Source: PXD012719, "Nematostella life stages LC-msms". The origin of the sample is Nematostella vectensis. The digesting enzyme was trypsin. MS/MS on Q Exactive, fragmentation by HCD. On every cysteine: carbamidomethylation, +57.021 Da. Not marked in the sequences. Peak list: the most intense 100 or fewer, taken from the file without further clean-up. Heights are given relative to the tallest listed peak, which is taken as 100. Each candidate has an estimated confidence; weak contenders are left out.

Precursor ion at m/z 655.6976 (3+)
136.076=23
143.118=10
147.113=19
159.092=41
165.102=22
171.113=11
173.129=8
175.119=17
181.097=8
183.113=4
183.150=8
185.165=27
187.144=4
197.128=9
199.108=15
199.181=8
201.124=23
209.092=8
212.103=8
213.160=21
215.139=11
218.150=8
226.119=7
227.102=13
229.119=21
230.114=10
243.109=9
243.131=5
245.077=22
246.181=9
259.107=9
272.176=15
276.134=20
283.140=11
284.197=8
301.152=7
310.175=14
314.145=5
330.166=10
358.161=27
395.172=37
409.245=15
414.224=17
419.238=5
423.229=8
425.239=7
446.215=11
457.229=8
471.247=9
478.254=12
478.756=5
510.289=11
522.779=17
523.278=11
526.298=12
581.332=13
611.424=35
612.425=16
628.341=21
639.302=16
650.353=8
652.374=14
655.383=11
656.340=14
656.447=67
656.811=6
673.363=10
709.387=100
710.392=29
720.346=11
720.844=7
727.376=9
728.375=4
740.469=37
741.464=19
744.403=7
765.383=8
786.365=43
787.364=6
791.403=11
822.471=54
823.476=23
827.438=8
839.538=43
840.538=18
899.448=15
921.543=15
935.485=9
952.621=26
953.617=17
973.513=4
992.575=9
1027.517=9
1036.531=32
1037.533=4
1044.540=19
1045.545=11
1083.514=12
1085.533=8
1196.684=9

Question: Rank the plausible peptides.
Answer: VLANQFATQAVLGAATYVK
ID confidence: 99%

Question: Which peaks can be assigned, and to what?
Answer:
y1	147.113
y2	246.181
y3	409.245
y4	510.289
y5	581.332
y6	652.374
y7	709.387
y8	822.471
y9	921.543
y10	992.575
b2	213.160
b3	284.197
b5	526.298
b6	673.363
b7	744.403
b9	973.513
b10	1044.540
b7-NH3	727.376
b8-H2O	827.438
b10-NH3	1027.517
a2	185.165
int. ATQ-H2O	283.140
int. ATQ	301.152
int. ANQ	314.145
immonium Y	136.076
y7 M+1	710.392
b7-NH3 M+1	728.375
y8 M+1	823.476
b10 M+1	1045.545

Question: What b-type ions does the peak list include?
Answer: b2, b3, b5, b6, b7, b9 and b10.